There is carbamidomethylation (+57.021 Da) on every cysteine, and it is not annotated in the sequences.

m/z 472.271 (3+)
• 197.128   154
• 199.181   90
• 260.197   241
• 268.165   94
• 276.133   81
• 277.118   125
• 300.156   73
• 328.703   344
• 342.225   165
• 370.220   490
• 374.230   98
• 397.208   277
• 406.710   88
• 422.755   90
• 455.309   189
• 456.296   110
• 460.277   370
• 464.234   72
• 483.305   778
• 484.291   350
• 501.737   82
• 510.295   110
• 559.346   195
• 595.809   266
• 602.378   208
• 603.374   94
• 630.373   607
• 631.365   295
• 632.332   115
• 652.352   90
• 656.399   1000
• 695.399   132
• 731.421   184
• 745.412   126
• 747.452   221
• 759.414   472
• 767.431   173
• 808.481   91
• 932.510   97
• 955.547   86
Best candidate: RNVIFQ(+0.98)PVAELK 0.90
Mods: deamidation on Q6; Matched intensity: 71%; Bond coverage: 7 of 11; Protein match: ATP-dependent 6-phosphofructokinase, platelet type (PFKP, Q01813); Protein positions: 725-736; Order not fixed by the main ion series: R1-V3, A9-E10, L11-K12
Assigned peaks: y6 656.399 | b4 483.305 | b5 630.373 | b3 370.220 | b6 759.414 | y4 460.277 | y6(2+) 328.703 | int(Q(+0.98)PVA) 397.208 | y2 260.197 | a5 602.378 | y5 559.346 | a4 455.309 | a6 731.421 | y7-18 767.431 | a3 342.225 | int(PV) 197.128 | int(FQ(+0.98)) 277.118 | int(PVAEL) 510.295 | y8 932.510 | int(PVA) 268.165 | int(VAE) 300.156

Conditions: The sample was prepared from Homo sapiens. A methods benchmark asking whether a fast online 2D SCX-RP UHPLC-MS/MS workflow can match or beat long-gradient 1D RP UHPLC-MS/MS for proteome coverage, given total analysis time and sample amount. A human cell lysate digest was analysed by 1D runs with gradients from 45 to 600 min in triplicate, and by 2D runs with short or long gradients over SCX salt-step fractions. Experimental condition: run type: fraction series; material: cell lysate tryptic digest; method: 2D SCX-RP UHPLC-MS/MS, long gradients; fraction: SCX 100 mM salt step. Digestion was done with trypsin. Peptides were fragmented with HCD.